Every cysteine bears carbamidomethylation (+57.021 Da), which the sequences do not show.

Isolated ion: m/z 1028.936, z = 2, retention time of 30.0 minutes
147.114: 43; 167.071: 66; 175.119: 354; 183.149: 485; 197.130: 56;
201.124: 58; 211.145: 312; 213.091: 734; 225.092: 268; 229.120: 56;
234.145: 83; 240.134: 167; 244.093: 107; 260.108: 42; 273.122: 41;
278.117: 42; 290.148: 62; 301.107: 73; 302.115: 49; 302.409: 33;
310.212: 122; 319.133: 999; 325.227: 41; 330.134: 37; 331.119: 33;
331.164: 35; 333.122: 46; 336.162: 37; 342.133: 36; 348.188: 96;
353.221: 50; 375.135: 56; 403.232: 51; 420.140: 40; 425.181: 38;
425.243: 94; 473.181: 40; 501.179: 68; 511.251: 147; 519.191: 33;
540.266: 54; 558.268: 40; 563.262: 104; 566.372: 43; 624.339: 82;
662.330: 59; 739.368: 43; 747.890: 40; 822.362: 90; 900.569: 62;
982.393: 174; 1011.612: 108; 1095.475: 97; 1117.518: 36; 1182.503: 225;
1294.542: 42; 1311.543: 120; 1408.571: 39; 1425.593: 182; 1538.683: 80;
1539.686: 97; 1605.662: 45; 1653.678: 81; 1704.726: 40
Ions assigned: 175.12 y1; 290.15 y2; 403.23 y3; 563.26 y4; 662.33 y5; 822.36 y6; 982.39 y7; 1095.48 y8; 1182.50 y9; 1311.54 y10; 1425.59 y11; 1538.68 y12; 333.12 b4; 519.19 b6; 273.12 y2-NH3; 1294.54 y10-NH3; 1408.57 y11-NH3; 501.18 b6-H2O; 244.09 internal-GAD; 260.11 internal-MGA; 375.14 internal-MGAD; 420.14 internal-CCV; 1539.69 y12 isotope
Putative peptide: SGMGADLNESLCCVCLDR (very strong, 99%)
Modified residues: only the fixed ones; Explained intensity: 31%; Bond coverage: 13 of 17; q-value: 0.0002; From protein: Antiviral protein SKI8 (SKI8, Q02793); Residues: 369-386; Species: Saccharomyces cerevisiae; Neutral mass: 2055.857 Da; Order not fixed by the main ion series: S1-G4, A5-D6

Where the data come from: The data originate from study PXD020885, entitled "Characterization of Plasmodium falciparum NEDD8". organism=Saccharomyces cerevisiae. Sample details: strain: BY4741; material: anti-HA immunoprecipitate of cell lysate; genotype: rub1 deletion expressing HA-tagged P. falciparum NEDD8; treatment: anti-HA immunoprecipitation; medium: YPD; extract: in-gel tryptic digest. Proteins were cut into peptides with trypsin. The spectra come from Q Exactive HF, and fragmentation was by HCD.